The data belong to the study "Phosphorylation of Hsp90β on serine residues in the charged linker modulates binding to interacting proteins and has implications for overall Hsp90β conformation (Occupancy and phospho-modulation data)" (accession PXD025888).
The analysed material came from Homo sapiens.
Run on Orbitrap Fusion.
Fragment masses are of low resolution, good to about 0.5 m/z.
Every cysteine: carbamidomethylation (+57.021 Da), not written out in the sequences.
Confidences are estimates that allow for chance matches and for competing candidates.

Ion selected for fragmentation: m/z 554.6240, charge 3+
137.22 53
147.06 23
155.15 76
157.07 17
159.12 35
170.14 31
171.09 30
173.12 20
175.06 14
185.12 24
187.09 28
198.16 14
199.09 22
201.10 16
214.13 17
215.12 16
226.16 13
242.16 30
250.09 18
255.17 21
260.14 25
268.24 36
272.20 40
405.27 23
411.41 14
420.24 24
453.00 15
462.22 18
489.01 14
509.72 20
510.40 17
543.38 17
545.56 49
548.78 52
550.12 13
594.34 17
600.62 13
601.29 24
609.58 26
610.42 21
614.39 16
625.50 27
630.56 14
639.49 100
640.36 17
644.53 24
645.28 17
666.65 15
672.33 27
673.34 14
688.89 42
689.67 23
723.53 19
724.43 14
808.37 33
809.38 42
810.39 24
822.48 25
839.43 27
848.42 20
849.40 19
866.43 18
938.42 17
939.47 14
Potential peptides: {"QSNNEANLR[Label:13C(6)15N(4)]EEVLK[Label:13C(6)15N(2)]": "99%"}
Elemental formula: C55[13C]12H114N16[15N]6O26 | Monoisotopic mass: 1660.8499 Da
Peak assignments: y1-H2O at 137.22, y1 at 155.15, b2-H2O at 198.16, b2-NH3 at 199.09, y2 at 268.24, y7++ at 453.00, y9++ at 545.56, parent-H2O+++ at 548.78, y5 at 625.50, b11-H2O++ at 639.49, b12-H2O++ at 688.89